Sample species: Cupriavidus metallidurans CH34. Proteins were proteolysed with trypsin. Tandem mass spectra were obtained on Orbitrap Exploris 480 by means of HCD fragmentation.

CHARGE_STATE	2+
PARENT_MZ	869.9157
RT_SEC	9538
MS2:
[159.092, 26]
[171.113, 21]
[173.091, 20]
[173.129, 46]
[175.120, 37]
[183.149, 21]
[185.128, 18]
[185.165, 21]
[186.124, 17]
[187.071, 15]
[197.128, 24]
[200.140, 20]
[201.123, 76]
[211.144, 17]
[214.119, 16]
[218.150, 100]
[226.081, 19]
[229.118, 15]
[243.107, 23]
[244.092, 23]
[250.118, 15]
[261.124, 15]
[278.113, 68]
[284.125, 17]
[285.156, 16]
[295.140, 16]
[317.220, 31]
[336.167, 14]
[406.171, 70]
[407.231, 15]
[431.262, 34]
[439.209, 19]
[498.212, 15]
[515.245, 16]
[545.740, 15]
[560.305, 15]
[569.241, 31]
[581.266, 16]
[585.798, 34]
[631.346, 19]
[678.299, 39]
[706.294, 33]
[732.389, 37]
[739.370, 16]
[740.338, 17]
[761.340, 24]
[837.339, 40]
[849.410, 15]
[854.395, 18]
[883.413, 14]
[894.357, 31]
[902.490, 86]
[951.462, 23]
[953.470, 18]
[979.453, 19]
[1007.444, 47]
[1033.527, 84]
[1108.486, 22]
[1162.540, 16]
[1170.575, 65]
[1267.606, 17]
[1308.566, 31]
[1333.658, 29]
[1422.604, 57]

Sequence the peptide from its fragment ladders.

Taking the precursor at m/z 869.9157 with its charge of 2+, we get a neutral mass of 1737.817 Da.

Here is the y series, read from the C-terminus and starting from water plus a proton (19.018):
y2 218.150: +199.132 = a gap that could be A + K
y3 317.220: +99.070 = V
y4 431.262: +114.042 = N
y5 560.305: +129.043 = E
y6 631.346: +71.041 = A
y7 732.389: +101.043 = T
y9 902.490: +170.101 = a gap that could be A + V, or G + L/I
y10 1033.527: +131.037 = M
y11 1170.575: +137.048 = H
y12 1333.658: +163.083 = Y
From the last y ion to the whole peptide (MH+): 405.17 = unidentified residues

b series, read from the N-terminus, starting from a proton (1.007):
b2 278.113: +277.106 = a gap that could be N + Y
b3 406.171: +128.058 = Q
b4 569.241: +163.070 = Y
b5 706.294: +137.053 = H
b6 837.339: +131.045 = M
b7 894.357: +57.018 = G
b8 1007.444: +113.087 = L/I
b9 1108.486: +101.042 = T
b11 1308.566: +200.080 = a gap that could be A + E
b12 1422.604: +114.038 = N
How far from the last b ion to MH+ minus water? 298.21 = unidentified residues

Result: <277.106>QYHMGLTAENV<199.132>, incomplete where a mass is shown. Leu and Ile weigh the same, so both are written L.

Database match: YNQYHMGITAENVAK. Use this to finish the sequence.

277.106 Da is YN, whose residues add up to 277.106.
199.132 Da is AK, whose residues add up to 199.132.
The peptide's calculated mass is 1737.814 Da.

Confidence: firm
Peaks accounted for:
- 171.113: GI internal
- 173.091: TA internal
- 186.124: NV-CO internal
- 200.140: y2-H2O
- 201.123: y2-NH3
- 214.119: NV internal
- 218.150: y2
- 226.081: EN-H2O internal
- 243.107: NQ internal
- 244.092: EN internal
- 250.118: a2
- 278.113: b2
- 285.156: NVA internal
- 317.220: y3
- 406.171: b3
- 431.262: y4
- 439.209: HMGI internal
- 545.740: b9-H2O++
- 560.305: y5
- 569.241: b4
- 581.266: b10-H2O++
- 585.798: y11++
- 631.346: y6
- 678.299: a5
- 706.294: b5
- 732.389: y7
- 761.340: b13++
- 837.339: b6
- 894.357: b7
- 902.490: y9
- 1007.444: b8
- 1033.527: y10
- 1108.486: b9
- 1170.575: y11
- 1308.566: b11
- 1333.658: y12
- 1422.604: b12